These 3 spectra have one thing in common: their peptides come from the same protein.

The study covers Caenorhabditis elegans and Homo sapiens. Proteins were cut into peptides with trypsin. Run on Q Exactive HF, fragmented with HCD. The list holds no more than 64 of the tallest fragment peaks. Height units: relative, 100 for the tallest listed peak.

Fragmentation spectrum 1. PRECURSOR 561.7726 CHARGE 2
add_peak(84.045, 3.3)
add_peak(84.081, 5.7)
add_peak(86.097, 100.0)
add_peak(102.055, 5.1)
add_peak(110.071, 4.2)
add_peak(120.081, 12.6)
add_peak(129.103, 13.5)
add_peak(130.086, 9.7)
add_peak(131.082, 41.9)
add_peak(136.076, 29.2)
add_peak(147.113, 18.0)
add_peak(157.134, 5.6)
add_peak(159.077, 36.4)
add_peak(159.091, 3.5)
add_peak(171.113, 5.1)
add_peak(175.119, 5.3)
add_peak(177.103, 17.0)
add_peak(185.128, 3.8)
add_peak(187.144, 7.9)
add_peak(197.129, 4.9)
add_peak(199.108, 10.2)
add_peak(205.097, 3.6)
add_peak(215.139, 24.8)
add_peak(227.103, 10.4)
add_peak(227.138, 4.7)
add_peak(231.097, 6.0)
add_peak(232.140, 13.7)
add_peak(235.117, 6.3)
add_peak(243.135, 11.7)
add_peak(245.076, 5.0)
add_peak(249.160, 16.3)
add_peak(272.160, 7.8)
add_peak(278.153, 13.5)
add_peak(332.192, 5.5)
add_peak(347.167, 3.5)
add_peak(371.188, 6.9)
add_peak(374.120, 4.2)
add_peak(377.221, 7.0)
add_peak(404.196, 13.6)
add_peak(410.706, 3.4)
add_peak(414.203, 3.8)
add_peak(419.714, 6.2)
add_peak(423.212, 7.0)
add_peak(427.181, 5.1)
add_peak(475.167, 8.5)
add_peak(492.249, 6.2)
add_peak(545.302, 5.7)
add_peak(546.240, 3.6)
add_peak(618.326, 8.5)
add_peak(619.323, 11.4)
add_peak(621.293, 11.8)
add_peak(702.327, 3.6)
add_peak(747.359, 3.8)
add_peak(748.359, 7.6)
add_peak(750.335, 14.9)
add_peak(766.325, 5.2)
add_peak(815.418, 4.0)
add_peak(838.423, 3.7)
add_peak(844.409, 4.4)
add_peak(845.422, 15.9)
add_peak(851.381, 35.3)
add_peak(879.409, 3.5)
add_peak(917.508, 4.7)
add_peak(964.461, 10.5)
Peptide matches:
* SALTEEDVMK, 0.99
Peak annotations: y1 (147.11), y2 (278.15), y3 (377.22), y4 (492.25), y5 (621.29), y6 (750.34), y7 (851.38), y8 (964.46), b2 (159.08), b3 (272.16), y1-H2O (129.10), y1-NH3 (130.09), a2 (131.08), AL-CO internal (157.13), AL internal (185.13), LT-CO internal (187.14), LT-H2O internal (197.13), LT internal (215.14), TE internal (231.10), ED internal (245.08), EED internal (374.12), TEED internal (475.17), imm. E-H2O (84.05), imm. K-NH3 (84.08), imm. L/I (86.10), imm. E (102.06)

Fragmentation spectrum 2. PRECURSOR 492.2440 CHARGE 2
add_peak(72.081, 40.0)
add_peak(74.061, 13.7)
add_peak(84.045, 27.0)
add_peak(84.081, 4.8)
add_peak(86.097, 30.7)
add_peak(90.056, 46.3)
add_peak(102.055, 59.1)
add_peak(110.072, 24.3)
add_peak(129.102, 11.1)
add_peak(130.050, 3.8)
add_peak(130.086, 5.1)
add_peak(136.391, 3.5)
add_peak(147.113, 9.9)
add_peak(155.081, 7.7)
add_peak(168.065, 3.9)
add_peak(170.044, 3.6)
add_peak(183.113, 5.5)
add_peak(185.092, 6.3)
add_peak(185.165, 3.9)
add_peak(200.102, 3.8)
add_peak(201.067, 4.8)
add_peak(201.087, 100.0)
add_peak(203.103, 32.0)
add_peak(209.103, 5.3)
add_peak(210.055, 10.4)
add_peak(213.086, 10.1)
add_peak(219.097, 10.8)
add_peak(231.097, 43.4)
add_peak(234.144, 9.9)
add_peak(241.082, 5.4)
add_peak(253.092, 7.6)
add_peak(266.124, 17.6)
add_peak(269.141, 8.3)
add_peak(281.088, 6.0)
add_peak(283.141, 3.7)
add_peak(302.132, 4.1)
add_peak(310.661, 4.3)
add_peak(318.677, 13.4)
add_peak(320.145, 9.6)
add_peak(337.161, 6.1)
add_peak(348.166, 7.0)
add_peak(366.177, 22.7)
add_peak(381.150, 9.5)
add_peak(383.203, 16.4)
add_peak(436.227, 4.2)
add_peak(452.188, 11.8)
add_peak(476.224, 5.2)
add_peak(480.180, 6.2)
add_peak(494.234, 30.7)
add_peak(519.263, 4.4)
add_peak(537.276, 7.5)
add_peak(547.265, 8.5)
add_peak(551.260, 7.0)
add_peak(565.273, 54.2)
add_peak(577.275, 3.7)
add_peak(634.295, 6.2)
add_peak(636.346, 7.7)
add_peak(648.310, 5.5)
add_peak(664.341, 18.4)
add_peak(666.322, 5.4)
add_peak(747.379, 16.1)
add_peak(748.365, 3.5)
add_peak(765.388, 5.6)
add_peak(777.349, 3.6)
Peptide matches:
* IDHQAVTEA, 0.99
Peak annotations: y1 (90.06), y2 (219.10), y3 (320.15), b3 (366.18), b4 (494.23), b5 (565.27), b5++ (283.14), b6 (664.34), b7 (765.39), y2-H2O (201.09), y3-H2O (302.13), b3-H2O (348.17), b4-H2O (476.22), b5-H2O (547.27), b7-H2O (747.38), b7-NH3 (748.37), a5 (537.28), a6 (636.35), QA internal (200.10), TE-CO internal (203.10), TE-H2O internal (213.09), TE internal (231.10), DH internal (253.09), HQ internal (266.12), HQA internal (337.16), DHQ internal (381.15), HQAV internal (436.23), DHQA internal (452.19), imm. V (72.08), imm. T (74.06), imm. E-H2O (84.05), imm. L/I (86.10), imm. E (102.06), imm. H (110.07)

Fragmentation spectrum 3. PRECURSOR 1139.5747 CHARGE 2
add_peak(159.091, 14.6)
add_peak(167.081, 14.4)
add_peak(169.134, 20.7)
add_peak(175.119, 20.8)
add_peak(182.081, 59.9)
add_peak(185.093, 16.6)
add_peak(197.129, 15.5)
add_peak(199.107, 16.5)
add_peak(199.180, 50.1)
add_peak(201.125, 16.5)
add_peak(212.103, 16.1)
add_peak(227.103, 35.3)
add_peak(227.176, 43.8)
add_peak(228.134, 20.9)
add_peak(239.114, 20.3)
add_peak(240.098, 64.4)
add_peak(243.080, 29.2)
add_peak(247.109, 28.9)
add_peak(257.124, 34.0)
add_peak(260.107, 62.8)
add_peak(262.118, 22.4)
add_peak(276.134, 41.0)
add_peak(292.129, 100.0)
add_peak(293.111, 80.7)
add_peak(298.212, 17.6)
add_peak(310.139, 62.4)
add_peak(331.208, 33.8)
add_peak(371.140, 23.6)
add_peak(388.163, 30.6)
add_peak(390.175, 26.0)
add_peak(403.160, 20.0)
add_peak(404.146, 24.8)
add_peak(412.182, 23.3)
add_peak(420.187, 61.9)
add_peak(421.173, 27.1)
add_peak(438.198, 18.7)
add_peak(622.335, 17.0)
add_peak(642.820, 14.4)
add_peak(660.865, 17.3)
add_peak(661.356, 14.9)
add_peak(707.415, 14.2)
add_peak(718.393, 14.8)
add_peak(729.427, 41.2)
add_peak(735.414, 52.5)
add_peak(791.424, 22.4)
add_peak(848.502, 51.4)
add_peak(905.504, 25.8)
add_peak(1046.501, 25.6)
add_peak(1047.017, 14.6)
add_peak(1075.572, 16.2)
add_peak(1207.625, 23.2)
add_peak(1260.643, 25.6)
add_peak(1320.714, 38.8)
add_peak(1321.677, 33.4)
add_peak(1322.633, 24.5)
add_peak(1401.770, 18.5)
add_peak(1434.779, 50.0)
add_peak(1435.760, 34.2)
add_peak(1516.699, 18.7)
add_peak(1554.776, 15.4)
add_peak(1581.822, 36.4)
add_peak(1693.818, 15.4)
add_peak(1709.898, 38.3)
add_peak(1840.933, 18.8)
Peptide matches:
* LLATQAHLGSTNLNFQMQQY, 0.99
Peak annotations: y1 (182.08), y2 (310.14), y3 (438.20), b2 (227.18), b3 (298.21), b7 (735.41), b8 (848.50), b13 (1320.71), b13++ (660.87), b14 (1434.78), b15 (1581.82), b15++ (791.42), b16 (1709.90), b17 (1840.93), y2-H2O (292.13), y2-NH3 (293.11), y3-H2O (420.19), y3-NH3 (421.17), b7-NH3 (718.39), a2 (199.18), a7 (707.42), QMQ internal (388.16), NFQ internal (390.18)

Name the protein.
Small ribosomal subunit protein uS2 (rps-0, P46769, Caenorhabditis elegans).

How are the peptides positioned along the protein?
SALTEEDVMK (8-17), LLATQAHLGSTNLNFQMQQY (18-37), IDHQAVTEA (129-137).

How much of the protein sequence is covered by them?
Of 276 residues, they cover 39 (14%).